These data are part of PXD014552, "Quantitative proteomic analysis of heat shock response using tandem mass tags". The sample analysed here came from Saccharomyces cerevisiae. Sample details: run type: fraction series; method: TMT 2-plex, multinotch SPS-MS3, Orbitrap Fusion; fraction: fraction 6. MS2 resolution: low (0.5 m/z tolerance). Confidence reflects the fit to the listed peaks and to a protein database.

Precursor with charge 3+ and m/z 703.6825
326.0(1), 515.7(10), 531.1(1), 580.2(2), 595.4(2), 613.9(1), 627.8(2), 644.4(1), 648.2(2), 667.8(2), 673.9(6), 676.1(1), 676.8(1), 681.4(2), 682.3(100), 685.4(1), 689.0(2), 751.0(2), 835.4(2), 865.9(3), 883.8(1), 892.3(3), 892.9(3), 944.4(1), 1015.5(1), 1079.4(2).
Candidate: unknown
Observed mass: 2108.026 Da